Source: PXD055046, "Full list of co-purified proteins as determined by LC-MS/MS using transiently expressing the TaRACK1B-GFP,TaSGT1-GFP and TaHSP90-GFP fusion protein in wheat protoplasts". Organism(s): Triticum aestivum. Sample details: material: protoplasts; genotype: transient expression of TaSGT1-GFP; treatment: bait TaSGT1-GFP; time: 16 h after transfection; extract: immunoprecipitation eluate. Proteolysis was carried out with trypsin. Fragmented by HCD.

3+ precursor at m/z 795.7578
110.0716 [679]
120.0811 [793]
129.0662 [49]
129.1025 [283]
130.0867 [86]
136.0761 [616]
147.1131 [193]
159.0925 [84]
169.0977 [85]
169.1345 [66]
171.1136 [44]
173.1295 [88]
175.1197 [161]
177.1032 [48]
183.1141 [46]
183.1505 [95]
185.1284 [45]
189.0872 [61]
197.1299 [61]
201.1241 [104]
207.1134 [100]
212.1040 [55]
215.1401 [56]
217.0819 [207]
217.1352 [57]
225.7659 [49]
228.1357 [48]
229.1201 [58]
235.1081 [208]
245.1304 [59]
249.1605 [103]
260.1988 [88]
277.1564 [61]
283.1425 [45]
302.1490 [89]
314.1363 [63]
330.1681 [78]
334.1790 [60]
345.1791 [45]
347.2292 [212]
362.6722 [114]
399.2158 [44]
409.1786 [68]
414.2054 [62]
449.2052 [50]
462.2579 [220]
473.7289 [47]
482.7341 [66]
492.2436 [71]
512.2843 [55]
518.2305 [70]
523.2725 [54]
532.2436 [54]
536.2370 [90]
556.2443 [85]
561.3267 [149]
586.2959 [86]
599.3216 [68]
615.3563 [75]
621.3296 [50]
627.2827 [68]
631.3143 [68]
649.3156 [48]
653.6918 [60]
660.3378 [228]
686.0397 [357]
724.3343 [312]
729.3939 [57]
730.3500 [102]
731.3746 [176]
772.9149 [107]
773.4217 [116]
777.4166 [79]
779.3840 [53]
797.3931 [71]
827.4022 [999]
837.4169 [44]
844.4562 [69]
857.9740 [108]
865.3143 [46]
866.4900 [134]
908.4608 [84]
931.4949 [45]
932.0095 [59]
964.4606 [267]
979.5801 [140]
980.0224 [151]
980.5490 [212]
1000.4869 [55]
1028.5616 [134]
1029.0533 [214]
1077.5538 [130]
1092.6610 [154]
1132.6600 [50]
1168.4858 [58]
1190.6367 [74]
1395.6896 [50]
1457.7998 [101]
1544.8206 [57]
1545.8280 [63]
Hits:
#1 TDLPPFGISPVALLHPGSPQGER (99%)
Mods: none | Elemental formula: C108H169N29O32 | Calculated mass: 2384.2488 Da | Precursor error: +1.1 ppm | Share of listed intensity explained: 43% | Bond coverage: 14 of 22 | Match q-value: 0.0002 | Observed mass: 2384.252 Da | Stretches of unproven order: T1-D2, G7-I8, P10-A12, G17-S18, P19-E22
Assignments: 827.4022 y8, 120.0811 immonium F, 110.0716 immonium H, 686.0397 y20+++, 964.4606 y9, 217.0819 b2, 175.1197 y1, 980.0224 y19++, 1028.5616 y20++, 1077.5538 y10, 773.4217 y15++ isotope, 857.9740 y17++, 772.9149 y15++, 730.3500 y7, 1457.7998 y14, 302.1490 internal PFG, 586.2959 y5, 330.1681 b3, 1190.6367 y11, 599.3216 internal PPFGIS, 482.7341 y9++, 1545.8280 y15 isotope, 414.2054 y8++, 189.0872 a2, 1544.8206 y15, 729.3939 y14++, 512.2843 internal PPFGI, 473.7289 y9-H2O++, 283.1425 internal PQG, 931.4949 y18++